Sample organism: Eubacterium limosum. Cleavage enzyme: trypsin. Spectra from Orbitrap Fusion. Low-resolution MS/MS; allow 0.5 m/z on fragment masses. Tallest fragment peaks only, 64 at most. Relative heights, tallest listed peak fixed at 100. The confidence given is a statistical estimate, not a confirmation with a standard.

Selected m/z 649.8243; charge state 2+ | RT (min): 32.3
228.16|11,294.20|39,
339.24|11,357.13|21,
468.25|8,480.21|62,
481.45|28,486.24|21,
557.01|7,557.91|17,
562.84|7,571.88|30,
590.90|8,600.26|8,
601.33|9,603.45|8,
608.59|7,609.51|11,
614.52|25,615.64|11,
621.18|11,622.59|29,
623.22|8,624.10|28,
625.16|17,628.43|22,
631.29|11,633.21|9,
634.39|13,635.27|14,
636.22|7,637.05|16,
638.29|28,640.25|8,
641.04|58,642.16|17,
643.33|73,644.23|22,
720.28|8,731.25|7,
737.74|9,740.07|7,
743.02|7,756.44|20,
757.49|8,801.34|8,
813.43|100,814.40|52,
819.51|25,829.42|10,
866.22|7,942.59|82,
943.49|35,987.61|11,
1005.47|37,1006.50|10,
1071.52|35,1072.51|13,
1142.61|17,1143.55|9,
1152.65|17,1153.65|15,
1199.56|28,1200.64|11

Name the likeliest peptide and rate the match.
VGAEEGLYWFK
Confidence: 0.99

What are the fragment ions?
y2+: 294.20
y3+: 480.21
y4+: 643.33
y5+: 756.44
y6+: 813.43
y7+: 942.59
y8+: 1071.52
y9+: 1142.61
y9++: 571.88
y10+: 1199.56
y10++: 600.26
b3+: 228.16
b4+: 357.13
b5+: 486.24
b8+: 819.51
b9+: 1005.47
b10+: 1152.65
y9-H2O++: 562.84
b4-H2O+: 339.24
b5-H2O+: 468.25
b7-H2O+: 638.29
b8-H2O+: 801.34
prec-H2O++: 641.04
y4+ M+1: 644.23
y5+ M+1: 757.49
y6+ M+1: 814.40
y7+ M+1: 943.49
b9+ M+1: 1006.50
y8+ M+1: 1072.51
y9+ M+1: 1143.55
b10+ M+1: 1153.65
y10+ M+1: 1200.64